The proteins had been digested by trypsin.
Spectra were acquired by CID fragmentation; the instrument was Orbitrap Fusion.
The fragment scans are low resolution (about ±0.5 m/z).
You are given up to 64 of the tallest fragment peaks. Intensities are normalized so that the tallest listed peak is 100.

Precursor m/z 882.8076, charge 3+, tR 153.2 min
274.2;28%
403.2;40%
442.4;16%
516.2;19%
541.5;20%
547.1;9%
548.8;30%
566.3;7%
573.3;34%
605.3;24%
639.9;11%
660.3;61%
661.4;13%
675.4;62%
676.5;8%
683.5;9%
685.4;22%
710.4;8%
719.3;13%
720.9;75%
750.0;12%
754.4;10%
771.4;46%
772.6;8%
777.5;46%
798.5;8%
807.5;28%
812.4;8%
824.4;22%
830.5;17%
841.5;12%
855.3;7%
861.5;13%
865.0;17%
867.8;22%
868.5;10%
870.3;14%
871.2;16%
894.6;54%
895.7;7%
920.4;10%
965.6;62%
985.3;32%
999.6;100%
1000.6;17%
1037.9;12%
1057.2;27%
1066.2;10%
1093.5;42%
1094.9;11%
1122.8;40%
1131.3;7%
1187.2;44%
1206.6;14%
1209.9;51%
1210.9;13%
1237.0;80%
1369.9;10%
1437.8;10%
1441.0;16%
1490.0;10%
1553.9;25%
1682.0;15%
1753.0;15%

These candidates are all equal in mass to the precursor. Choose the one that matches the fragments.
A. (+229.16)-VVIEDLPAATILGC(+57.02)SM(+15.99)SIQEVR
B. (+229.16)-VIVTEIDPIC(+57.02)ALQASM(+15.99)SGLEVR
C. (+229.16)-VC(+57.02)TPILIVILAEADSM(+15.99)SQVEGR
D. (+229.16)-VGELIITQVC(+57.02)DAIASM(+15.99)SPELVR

The answer is (+229.16)-VIVTEIDPIC(+57.02)ALQASM(+15.99)SGLEVR, option B. b and y ions with a match: 6 for A, 24 for B, 2 for C and 4 for D.

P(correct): 0.99
Peak labels:
b7: 999.6
b21²⁺: 1237.0
b11²⁺: 720.9
y9: 965.6
y6: 660.3
y8: 894.6
b9: 1209.9
b12²⁺: 777.5
b5: 771.4
b20²⁺: 1187.2
y10: 1093.5
b19²⁺: 1122.8
y3: 403.2
y5: 573.3
b16-H2O²⁺: 985.3
y2: 274.2
y7: 807.5
b18-H2O²⁺: 1057.2
b12: 1553.9
b9²⁺: 605.3
b10²⁺: 685.4
y15²⁺: 824.4
b3: 541.5
y4: 516.2
b7 iso1: 1000.6
b2: 442.4
b11: 1441.0
b14: 1753.0
b13: 1682.0
y11: 1206.6
y6 iso1: 661.4
b9 iso1: 1210.9
y13²⁺: 719.3
b17²⁺: 1037.9
b13²⁺: 841.5
b10: 1369.9
b18²⁺: 1066.2
b15²⁺: 920.4
y13: 1437.8
y13-H2O²⁺: 710.4
y8 iso1: 895.7